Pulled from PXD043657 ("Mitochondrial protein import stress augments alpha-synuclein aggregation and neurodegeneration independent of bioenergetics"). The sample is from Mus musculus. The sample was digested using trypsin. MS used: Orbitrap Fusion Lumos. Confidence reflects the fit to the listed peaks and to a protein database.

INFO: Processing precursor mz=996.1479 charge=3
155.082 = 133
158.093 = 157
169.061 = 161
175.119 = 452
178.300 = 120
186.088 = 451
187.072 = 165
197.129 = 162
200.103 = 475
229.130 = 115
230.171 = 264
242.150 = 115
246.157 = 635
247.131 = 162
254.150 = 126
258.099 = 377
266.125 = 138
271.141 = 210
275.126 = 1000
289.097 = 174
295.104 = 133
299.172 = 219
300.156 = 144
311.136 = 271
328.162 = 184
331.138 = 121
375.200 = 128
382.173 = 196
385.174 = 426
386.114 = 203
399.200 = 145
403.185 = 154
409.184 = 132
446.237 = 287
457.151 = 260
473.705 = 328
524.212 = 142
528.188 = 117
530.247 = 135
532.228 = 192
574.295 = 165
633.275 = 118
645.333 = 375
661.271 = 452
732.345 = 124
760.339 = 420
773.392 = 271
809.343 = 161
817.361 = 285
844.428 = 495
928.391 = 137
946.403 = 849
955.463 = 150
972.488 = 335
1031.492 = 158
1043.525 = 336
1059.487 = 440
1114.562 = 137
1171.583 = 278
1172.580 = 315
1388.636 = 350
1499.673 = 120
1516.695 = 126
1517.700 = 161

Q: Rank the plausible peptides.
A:
1. HHQEEVGELLGQIQGC(cam)GAAQAQAQAEAR 99%

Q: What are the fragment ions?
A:
175.12,y1 +R
246.16,y2 +A
375.20,y3 +E
446.24,y4 +A
574.30,y5 +Q
645.33,y6 +A
773.39,y7 +Q
844.43,y8 +A
972.49,y9 +Q
1043.53,y10 +A
1114.56,y11 +A
1171.58,y12 +G
1388.64,y14 +GC(cam)
1516.70,y15 +Q
275.13,b2 +HH
403.19,b3 +Q
532.23,b4 +E
661.27,b5 +E
331.14,b5 2+
760.34,b6 +V
817.36,b7 +G
409.18,b7 2+
946.40,b8 +E
473.71,b8 2+
1059.49,b9 +L
530.25,b9 2+
1172.58,b10 +L
158.09,y1-NH3
229.13,y2-NH3
955.46,y9-NH3
1499.67,y15-NH3
385.17,b3-H2O
928.39,b8-H2O
247.13,a2
633.28,a5
732.35,a6
1031.49,a9
169.06,int(GE-H2O)
186.09,int(GQ)
187.07,int(GE)
200.10,int(AQ)
242.15,int(QI)
266.13,int(HQ)
271.14,int(AAQ)
289.10,int(C(cam)GA)
299.17,int(LGQ)
300.16,int(GEL)
328.16,int(QAQ)
399.20,int(AQAQ)
524.21,int(HQEE)
1517.70,y15 M+1

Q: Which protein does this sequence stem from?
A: Neurofilament heavy polypeptide (Nefh, P19246), residues 231 to 258.

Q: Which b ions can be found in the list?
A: b2, b3, b4, b5, b6, b7, b8, b9 and b10.

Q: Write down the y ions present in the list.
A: y1, y2, y3, y4, y5, y6, y7, y8, y9, y10, y11, y12, y14 and y15.

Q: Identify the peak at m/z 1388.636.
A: The ion at m/z 1388.636 is y14, corresponding to the last 14 residues (GCGAAQAQAQAEAR), charge 1+.